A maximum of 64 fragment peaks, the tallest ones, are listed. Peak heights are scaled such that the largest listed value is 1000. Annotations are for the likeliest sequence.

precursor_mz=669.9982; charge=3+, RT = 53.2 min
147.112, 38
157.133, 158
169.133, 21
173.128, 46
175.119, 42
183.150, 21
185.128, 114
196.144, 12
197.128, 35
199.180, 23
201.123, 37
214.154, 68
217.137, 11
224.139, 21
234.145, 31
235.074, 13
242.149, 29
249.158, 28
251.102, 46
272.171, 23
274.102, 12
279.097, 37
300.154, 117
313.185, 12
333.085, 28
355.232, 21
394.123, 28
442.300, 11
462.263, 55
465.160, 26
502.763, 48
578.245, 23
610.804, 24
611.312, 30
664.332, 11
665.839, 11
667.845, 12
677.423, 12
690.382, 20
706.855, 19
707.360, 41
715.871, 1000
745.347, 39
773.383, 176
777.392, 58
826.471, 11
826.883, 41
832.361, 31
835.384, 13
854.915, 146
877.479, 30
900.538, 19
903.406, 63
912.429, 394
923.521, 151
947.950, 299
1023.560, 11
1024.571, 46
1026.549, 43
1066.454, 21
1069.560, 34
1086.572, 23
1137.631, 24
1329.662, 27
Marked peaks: [(157.133, "a2"), (173.128, "internal LS-28"), (175.119, "y1"), (185.128, "b2"), (201.123, "internal LS"), (251.102, "internal YS"), (279.097, "internal DY"), (300.154, "b3"), (394.123, "internal DYD"), (465.160, "internal ADYD"), (502.763, "y9(2+)"), (578.245, "b5"), (610.804, "y11(2+)"), (707.360, "y13-17(2+)"), (715.871, "y13(2+)"), (773.383, "y14(2+)"), (777.392, "y7"), (854.915, "y15(2+)"), (912.429, "y16(2+)"), (947.950, "y17(2+)")]
Match: IADYDPLSEARPSPYSAR
How sure: firm
Chemical formula: C88H134N24O30
Monoisotopic mass: 2006.9698 Da
Explained intensity: 69%
Protein: LIM and SH3 domain protein Lasp (A0A7M7LJ95)
Stretches of unproven order: P6-L7, S8-E9, A10-R11, P12-A17

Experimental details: The analysed material came from Nasonia vitripennis. Proteins were digested with trypsin. For these measurements the instrument was Q Exactive HF.